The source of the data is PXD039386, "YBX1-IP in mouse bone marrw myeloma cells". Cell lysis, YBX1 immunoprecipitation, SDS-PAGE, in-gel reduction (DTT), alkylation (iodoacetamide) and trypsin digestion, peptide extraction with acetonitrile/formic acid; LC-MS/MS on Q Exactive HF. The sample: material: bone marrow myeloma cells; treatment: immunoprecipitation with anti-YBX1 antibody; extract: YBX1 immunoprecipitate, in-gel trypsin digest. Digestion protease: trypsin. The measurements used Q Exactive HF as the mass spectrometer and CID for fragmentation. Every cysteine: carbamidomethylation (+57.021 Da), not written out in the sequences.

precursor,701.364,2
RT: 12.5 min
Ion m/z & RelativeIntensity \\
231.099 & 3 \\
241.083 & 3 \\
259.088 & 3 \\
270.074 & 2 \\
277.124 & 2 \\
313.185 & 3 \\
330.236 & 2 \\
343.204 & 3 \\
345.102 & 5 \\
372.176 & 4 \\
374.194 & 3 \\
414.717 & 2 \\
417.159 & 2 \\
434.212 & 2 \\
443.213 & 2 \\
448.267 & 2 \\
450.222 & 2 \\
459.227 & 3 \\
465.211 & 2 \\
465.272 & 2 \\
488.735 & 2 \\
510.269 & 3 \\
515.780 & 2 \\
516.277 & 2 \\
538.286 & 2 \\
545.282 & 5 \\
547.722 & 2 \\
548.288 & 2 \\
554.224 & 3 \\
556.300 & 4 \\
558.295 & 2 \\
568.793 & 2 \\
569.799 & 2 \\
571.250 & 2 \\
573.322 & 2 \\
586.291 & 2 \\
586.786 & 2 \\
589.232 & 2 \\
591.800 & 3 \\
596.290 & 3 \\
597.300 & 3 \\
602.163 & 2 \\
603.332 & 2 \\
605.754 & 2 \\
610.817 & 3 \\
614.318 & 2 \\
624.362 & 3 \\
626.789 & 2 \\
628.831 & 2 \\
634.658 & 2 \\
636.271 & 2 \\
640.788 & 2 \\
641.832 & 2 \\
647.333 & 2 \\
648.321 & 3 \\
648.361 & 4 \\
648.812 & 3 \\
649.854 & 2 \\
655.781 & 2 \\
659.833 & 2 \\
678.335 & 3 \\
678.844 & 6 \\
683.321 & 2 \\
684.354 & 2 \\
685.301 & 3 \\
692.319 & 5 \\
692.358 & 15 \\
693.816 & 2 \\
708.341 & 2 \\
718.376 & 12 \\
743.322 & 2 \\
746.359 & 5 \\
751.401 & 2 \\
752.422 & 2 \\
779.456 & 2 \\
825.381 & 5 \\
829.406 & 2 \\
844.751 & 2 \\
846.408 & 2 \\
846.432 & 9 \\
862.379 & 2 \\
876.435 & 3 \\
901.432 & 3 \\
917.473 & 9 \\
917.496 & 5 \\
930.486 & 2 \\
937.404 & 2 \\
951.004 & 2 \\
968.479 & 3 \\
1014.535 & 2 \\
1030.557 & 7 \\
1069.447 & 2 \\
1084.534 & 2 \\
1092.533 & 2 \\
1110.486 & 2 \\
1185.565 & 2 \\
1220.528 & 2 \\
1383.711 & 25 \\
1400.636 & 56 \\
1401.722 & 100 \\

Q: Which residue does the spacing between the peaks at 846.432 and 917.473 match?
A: Observed difference: 71.041. Matching residue: alanine (A). Residue mass: 71.037.

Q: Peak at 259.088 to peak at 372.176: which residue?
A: The step is 113.088; leucine or isoleucine (L/I) has residue mass 113.084 and matches it.

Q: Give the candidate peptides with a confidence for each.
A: EEILAQAKENEK
Confidence in the match: 0.99

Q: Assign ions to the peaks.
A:
ion	m/z
precursor	1401.722
precursor-H2O 2+	692.358
y6	718.376
y8	917.473
y7	846.432
y9	1030.557
b5	556.300
b3	372.176
b2	259.088
a2	231.099
b2-H2O	241.083
y7-NH3	829.406
y5	647.333
y7-H2O 2+	414.717
b6	684.354
y9 2+	515.780
b5-H2O	538.286

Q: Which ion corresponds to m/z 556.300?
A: The identity of the m/z 556.300 peak is b5: the first 5 residues (EEILA), charge 1+.

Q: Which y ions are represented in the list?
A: y5, y6, y7, y8 and y9.

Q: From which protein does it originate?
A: Myosin-9 (Myh9, Q8VDD5), residues 1662 to 1673.